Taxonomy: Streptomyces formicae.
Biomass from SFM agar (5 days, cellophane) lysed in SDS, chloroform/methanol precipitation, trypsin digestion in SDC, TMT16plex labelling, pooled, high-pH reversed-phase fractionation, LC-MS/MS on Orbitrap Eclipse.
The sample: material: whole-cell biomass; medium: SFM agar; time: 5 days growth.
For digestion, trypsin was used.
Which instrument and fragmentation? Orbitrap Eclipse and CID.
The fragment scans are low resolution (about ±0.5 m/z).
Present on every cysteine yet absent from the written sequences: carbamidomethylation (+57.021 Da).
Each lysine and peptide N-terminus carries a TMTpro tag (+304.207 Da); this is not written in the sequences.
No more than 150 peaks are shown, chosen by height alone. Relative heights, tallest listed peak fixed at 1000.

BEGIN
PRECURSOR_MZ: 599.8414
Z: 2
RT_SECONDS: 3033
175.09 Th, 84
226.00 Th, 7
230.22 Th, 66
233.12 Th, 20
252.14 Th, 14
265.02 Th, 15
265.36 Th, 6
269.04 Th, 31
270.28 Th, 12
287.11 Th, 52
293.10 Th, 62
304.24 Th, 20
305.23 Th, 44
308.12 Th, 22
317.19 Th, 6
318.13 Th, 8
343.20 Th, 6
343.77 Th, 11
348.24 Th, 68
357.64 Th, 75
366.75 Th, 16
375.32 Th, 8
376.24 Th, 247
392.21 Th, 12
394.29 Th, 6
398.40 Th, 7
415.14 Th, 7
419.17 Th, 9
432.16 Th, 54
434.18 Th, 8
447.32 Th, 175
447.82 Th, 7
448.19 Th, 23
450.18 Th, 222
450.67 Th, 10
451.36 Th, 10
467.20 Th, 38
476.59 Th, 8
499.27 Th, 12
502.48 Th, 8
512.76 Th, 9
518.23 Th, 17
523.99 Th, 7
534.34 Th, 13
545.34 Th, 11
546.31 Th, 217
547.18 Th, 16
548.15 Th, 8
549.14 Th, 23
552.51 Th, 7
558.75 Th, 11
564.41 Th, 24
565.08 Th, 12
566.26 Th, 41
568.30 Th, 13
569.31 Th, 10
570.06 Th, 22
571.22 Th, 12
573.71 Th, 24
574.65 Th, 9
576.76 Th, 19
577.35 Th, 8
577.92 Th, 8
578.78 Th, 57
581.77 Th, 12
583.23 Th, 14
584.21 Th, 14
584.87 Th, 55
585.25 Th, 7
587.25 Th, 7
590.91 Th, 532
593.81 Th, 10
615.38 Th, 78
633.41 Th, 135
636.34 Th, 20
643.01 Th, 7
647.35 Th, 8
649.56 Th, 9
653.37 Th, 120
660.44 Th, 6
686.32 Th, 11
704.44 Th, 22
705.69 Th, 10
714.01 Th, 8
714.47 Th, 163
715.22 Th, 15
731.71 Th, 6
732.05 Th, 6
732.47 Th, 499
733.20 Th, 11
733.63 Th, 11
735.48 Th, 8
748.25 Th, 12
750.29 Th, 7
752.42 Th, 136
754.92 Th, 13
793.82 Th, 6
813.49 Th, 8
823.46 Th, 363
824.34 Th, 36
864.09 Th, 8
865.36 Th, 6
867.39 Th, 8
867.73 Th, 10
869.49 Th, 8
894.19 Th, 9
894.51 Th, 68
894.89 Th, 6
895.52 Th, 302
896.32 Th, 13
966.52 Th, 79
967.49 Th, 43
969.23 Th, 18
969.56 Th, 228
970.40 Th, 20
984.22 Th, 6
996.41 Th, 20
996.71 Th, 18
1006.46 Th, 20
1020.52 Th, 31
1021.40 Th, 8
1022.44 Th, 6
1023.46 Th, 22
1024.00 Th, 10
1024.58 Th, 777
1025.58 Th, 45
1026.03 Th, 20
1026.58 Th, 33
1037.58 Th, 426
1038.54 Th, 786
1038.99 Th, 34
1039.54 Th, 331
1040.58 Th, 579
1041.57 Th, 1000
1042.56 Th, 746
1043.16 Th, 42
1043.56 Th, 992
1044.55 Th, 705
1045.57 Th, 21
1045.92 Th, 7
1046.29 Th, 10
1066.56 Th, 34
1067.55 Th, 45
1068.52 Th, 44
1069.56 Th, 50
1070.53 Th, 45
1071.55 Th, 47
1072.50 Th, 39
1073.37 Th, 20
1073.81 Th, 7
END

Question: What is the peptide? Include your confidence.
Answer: AAVSVYER [very high, 99%]

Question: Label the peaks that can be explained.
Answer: 175.09 (y1), 304.24 (y2), 467.20 (y3), 566.26 (y4), 653.37 (y5), 752.42 (y6), 823.46 (y7), 376.24 (b1), 447.32 (b2), 546.31 (b3), 633.41 (b4), 732.47 (b5), 895.52 (b6), 1024.58 (b7), 287.11 (y2-NH3), 450.18 (y3-NH3), 615.38 (b4-H2O), 714.47 (b5-H2O), 348.24 (a1), 704.44 (a5), 590.91 (prec-H2O^2), 547.18 (b3+i), 824.34 (y7+i), 896.32 (b6+i), 1025.58 (b7+i)

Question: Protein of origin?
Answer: Mycothiol acetyltransferase (mshD, A0A291QAJ3), residues 289 to 296.

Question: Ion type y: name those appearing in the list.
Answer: y1, y2, y3, y4, y5, y6 and y7.

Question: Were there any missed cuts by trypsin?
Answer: None.

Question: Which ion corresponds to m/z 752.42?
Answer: The ion y6 accounts for m/z 752.42: the last 6 residues (VSVYER), charge 1+.